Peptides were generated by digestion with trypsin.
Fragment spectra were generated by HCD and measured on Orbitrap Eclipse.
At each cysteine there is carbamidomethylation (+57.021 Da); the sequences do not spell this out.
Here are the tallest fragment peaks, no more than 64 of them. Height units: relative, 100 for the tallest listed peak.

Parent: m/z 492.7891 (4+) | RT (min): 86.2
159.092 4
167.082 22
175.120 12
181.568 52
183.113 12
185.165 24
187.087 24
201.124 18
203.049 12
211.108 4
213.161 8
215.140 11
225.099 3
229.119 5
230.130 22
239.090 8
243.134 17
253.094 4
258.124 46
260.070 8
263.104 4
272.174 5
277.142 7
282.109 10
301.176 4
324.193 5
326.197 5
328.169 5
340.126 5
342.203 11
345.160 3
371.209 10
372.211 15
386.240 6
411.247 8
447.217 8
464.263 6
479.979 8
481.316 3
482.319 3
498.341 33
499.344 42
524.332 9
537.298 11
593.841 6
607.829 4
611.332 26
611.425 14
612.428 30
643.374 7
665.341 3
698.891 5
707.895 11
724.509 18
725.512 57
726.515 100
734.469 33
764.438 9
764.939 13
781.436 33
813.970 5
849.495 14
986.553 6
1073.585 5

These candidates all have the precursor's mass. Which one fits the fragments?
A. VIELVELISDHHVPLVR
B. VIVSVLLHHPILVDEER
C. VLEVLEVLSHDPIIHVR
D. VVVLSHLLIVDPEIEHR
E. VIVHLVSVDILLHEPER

Which one? C, VLEVLEVLSHDPIIHVR. Matching b and y ions: 6 for A, 4 for B, 15 for C, 1 for D and 2 for E.

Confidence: 99%
Labelled peaks: 175.120 is y1, 411.247 is y3, 524.332 is y4, 734.469 is y6, 849.495 is y7, 986.553 is y8, 1073.585 is y9, 537.298 is y9^2, 593.841 is y10^2, 643.374 is y11^2, 707.895 is y12^2, 764.438 is y13^2, 813.970 is y14^2, 213.161 is b2, 342.203 is b3, 698.891 is y12-18^2, 324.193 is b3-18, 185.165 is a2, 764.939 is y13^2 M+1